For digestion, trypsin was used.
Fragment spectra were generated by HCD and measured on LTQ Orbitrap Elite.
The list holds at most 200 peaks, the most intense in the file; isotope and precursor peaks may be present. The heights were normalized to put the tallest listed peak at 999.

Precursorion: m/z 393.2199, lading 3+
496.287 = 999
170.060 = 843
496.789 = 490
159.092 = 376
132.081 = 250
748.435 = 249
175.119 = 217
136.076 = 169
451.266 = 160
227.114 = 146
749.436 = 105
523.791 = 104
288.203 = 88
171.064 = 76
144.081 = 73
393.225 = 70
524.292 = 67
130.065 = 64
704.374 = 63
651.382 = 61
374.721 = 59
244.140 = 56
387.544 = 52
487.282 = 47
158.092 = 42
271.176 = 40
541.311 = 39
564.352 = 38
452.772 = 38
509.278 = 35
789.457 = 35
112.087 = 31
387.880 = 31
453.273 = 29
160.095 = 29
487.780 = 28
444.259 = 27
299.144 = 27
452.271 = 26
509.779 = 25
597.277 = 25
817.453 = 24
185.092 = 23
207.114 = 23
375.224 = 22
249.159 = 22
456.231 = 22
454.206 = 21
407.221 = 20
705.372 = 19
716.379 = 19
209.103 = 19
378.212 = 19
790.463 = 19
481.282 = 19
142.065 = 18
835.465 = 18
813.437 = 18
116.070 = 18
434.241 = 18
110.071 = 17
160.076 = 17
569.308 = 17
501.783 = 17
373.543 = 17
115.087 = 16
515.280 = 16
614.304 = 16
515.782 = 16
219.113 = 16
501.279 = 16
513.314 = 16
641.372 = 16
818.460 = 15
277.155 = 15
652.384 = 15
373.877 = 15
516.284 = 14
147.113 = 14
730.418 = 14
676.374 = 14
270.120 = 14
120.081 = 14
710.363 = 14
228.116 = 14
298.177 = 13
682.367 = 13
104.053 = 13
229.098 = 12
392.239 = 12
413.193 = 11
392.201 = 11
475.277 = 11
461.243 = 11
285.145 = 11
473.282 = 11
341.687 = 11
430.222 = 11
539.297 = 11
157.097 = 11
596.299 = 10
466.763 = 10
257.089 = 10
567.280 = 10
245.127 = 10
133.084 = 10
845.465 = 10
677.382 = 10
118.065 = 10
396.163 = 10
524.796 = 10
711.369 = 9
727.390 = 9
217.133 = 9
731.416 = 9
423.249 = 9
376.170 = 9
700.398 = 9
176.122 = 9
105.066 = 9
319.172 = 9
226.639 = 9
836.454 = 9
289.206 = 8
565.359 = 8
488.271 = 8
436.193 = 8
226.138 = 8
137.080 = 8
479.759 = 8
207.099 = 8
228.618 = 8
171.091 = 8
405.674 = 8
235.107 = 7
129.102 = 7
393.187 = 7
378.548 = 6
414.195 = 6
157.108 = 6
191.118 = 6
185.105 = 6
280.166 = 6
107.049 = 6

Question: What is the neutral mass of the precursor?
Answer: Multiplying (m/z − 1.00728) by 3 gives a neutral mass of 1176.638 Da.

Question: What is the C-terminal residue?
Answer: Arginine (R)

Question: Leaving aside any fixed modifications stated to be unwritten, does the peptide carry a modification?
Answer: The answer is no.

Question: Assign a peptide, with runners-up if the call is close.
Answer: WSRPSLYLR
ID confidence: 99%
Other possibilities: none

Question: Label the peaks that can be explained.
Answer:
  496.29 y8^2+
  496.79 y8^2+ isotope
  159.09 immonium W
  748.44 y6
  175.12 y1
  136.08 immonium Y
  451.27 y3
  749.44 y6 isotope
  288.20 y2
  651.38 y5
  374.72 y6^2+
  244.14 int. SR
  387.54 prec-NH3^3+
  487.28 y8-H2O^2+
  158.09 y1-NH3
  271.18 y2-NH3
  564.35 y4
  452.77 y7^2+
  112.09 immonium R-NH3
  387.88 prec-NH3^3+ isotope
  453.27 y7^2+ isotope
  160.10 immonium W isotope
  487.78 y8-H2O^2+ isotope
  444.26 y7-NH3^2+
  299.14 b5-NH3^2+
  452.27 y3 isotope
  597.28 b5-NH3
  185.09 int. PS
  375.22 y6^2+ isotope
  249.16 int. LY-CO
  434.24 y3-NH3
  614.30 b5
  277.16 int. LY
  652.38 y5 isotope
  730.42 y6-H2O
  710.36 b6-NH3
  298.18 int. PSL
  413.19 b3-NH3
  461.24 int. PSLY
  430.22 b3
  157.10 int. PS-CO
  596.30 b5-H2O
  711.37 b6-NH3 isotope
  727.39 b6
  731.42 y6-H2O isotope
  176.12 y1 isotope
  289.21 y2 isotope
  565.36 y4 isotope
  226.14 y3^2+
  137.08 immonium Y isotope
  207.10 b3-NH3^2+
  414.20 b3-NH3 isotope
  157.11 y1-H2O
  280.17 int. PSL-H2O

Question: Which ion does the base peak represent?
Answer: That's y8^2+ at m/z 496.287, in other words the last 8 residues (SRPSLYLR), charge 2+.

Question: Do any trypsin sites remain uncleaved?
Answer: No site was missed.

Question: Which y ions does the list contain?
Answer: y1, y2, y3, y4, y5, y6, y7 and y8.